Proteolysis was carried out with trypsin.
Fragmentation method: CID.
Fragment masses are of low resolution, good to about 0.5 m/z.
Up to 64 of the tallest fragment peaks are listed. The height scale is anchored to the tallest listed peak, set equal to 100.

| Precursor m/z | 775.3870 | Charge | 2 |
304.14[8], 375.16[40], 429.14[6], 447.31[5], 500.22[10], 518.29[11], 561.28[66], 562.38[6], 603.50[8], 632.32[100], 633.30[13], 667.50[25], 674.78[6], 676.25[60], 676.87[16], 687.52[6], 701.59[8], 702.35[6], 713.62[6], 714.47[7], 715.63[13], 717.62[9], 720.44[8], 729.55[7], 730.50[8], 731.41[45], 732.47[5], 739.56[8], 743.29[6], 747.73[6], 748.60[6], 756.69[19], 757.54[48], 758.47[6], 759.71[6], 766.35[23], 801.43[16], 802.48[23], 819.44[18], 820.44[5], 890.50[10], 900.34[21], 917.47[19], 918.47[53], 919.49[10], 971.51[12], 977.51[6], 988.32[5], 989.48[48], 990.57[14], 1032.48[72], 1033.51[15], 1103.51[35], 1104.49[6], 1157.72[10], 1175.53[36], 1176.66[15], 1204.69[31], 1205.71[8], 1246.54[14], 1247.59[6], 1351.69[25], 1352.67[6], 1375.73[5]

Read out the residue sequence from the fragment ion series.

Neutral precursor mass: 1548.759 Da, from m/z 775.3870 at charge 2+.

y ladder, read from the C-terminal end, beginning with water plus a proton (19.018):
y2 304.14: +285.12 = a gap that could be E + R, or V + W
y3 375.16: +71.02 = A
y4 561.28: +186.12 = W
y5 632.32: +71.04 = A
y6 731.41: +99.09 = V
y7 802.48: +71.07 = A
y8 917.47: +114.99 = D
y9 1032.48: +115.01 = D
y10 1103.51: +71.03 = A
y11 1204.69: +101.18 = T
y12 1351.69: +147.00 = F
Last y -> MH+ (whole peptide): 198.08 = a gap that could be P + T, or V + V

Starting from a proton (1.007), the b series reads from the N-terminus:
b? 447.31: +446.30 = unidentified residues
b? 518.29: +70.98 = A
b? 633.30: +115.01 = D
b? 819.44: +186.14 = a gap that could be W, or A + D, or E + G, or S + V
b? 918.47: +99.03 = V
b? 989.48: +71.01 = A
b? 1175.53: +186.05 = W
b? 1246.54: +71.01 = A
b? 1375.73: +129.19 = E
From the final b ion to the whole peptide (MH+ minus water): 156.03 = R

Partial sequence: [198.08 Da]FTADDAVAWAER.

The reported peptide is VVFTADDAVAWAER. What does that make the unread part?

198.08 = VV (calculated 198.137)
Total: 1548.757 Da calculated, 1548.759 Da from the precursor.

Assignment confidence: 0.99
Assigned peaks:
304.14: y2
375.16: y3
429.14: b4-H2O
447.31: b4
500.22: b5-H2O
518.29: b5
561.28: y4
562.38: y4 M+1
632.32: y5
633.30: b6
667.50: y12-H2O^2+
676.25: y12^2+
714.47: y6-NH3
720.44: a7
731.41: y6
732.47: y6 M+1
766.35: p-H2O^2+
801.43: b8-H2O
802.48: y7
819.44: b8
820.44: b8 M+1
890.50: a9
900.34: y8-NH3 or b9-H2O
917.47: y8
918.47: b9
919.49: b9 M+1
971.51: b10-H2O
989.48: b10
990.57: b10 M+1
1032.48: y9
1033.51: y9 M+1
1103.51: y10
1104.49: y10 M+1
1175.53: b11
1176.66: b11 M+1
1204.69: y11
1205.71: y11 M+1
1246.54: b12
1247.59: b12 M+1
1351.69: y12
1352.67: y12 M+1
1375.73: b13